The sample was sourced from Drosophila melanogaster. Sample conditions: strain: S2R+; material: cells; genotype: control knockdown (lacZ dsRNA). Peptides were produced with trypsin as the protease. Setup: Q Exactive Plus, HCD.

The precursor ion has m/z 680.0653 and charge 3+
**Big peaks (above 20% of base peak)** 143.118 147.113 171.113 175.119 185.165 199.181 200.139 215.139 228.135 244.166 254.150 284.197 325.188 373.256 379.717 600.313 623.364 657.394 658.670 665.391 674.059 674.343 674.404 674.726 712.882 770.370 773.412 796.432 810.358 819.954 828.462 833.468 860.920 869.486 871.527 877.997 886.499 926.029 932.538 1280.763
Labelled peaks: 175.119 -> y(1) +R; 373.256 -> y(3) +VV; 379.717 -> y(6)++ +RND; 828.462 -> y(14)++; 877.997 -> y(15)++ +V; 623.364 -> y(16)+++ +L; 171.113 -> b(2) +GI; 284.197 -> b(3) +L; 1280.763 -> b(12); 833.468 -> b(15)++ +RND; 932.538 -> b(17)++ +VV; 712.882 -> y(12)-NH3++; 819.954 -> y(14)-NH3++; 869.486 -> y(15)-NH3++; 926.029 -> y(16)-NH3++; 143.118 -> a(2); 674.059 -> prec-H2O+++; 215.139 -> internal-TI
Possible peptides:
1) GILVTITRPLTDRNDVVR | fairly confident
Modifications: none
Elemental formula: C88H156N28O27
Mass error: +2.3 ppm
Explained intensity: 55%
Species: Drosophila melanogaster
Residues whose order the peaks leave open: G1-I2, T5-D12, R13-D15